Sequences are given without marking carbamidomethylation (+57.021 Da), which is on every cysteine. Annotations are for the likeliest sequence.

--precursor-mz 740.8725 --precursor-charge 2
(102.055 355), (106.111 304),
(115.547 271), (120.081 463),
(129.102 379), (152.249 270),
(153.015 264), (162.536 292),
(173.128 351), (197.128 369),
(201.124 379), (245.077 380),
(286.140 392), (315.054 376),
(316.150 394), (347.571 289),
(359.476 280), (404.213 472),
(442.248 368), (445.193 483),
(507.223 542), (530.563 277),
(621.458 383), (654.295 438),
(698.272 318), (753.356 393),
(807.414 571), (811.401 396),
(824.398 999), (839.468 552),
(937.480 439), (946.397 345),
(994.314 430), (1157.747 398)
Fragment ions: 507.223 -> y4, 654.295 -> y5, 753.356 -> y6, 824.398 -> y7, 937.480 -> y8, 201.124 -> b2, 316.150 -> b3, 445.193 -> b4, 129.102 -> y1-H2O, 173.128 -> a2, 102.055 -> immonium E, 120.081 -> immonium F
Hits:
#1 VTDEVIAVFNDMK: near certain, 99%
Precursor mass error: +1.7 ppm | Intensity explained: 41% | Protein: Cofilin 1 (CFL1, A0A671TTS1) | Position in protein: 61-73 | Species: Sparus aurata

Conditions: The sample is from Sparus aurata. The sample: material: liver; trial: overcrowding; time: 54 days. The peptides come from proteins digested with trypsin. Acquisition was done on Q Exactive.